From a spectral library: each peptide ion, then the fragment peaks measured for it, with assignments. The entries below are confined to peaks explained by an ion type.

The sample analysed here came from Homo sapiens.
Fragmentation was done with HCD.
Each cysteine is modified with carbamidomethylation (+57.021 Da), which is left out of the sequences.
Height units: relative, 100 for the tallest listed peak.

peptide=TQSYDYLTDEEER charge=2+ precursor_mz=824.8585
136.076: I = 4 = imm. Y
175.120: I = 17 = y1+
202.119: I = 4 = a2+
212.104: I = 8 = b2-H2O+
213.087: I = 9 = b2-NH3+
230.114: I = 89 = b2+
299.136: I = 17 = b3-H2O+
304.162: I = 11 = y2+
317.146: I = 27 = b3+
366.131: I = 4 = internal-SYD
433.206: I = 4 = y3+
562.248: I = 24 = y4+
595.237: I = 4 = b5+
677.277: I = 18 = y5+
778.324: I = 52 = y6+
815.843: I = 8 = parent-H2O++
891.409: I = 54 = y7+
1054.473: I = 47 = y8+
1169.503: I = 50 = y9+
1332.572: I = 26 = y10+
1419.597: I = 100 = y11+
Certainty: 99%

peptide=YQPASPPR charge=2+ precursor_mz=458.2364
136.076: I = 28 = imm. Y
169.097: I = 2 = internal-PA
264.134: I = 2 = a2+
275.102: I = 11 = b2-NH3+
292.129: I = 32 = b2+
303.671: I = 3 = y6-H2O++
312.676: I = 29 = y6++
367.700: I = 1 = y7-H2O++
369.224: I = 3 = y3+
449.725: I = 1 = parent-NH3++
456.256: I = 5 = y4+
527.293: I = 3 = y5+
624.345: I = 100 = y6+
735.375: I = 2 = y7-NH3+
Certainty: 99%

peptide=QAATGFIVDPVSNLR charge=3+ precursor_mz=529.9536
120.081: I = 19 = imm. F
169.133: I = 15 = internal-PV-CO
175.119: I = 10 = y1+
187.107: I = 2 = internal-VS
197.128: I = 6 = internal-PV
215.102: I = 10 = internal-VD
306.145: I = 3 = internal-TGF
343.203: I = 16 = y6++
402.246: I = 4 = y3+
411.197: I = 3 = b5-H2O+
412.181: I = 7 = b5-NH3+
429.208: I = 3 = b5+
489.277: I = 38 = y4+
548.283: I = 5 = a6+
558.266: I = 17 = b6-H2O+
559.248: I = 8 = b6-NH3+
576.277: I = 19 = b6+
588.347: I = 18 = y5+
668.374: I = 5 = y6-NH3+
671.350: I = 9 = b7-H2O+
672.340: I = 5 = b7-NH3+
685.398: I = 100 = y6+
689.362: I = 10 = b7+
800.425: I = 26 = y7+
899.497: I = 7 = y8+
Certainty: 99%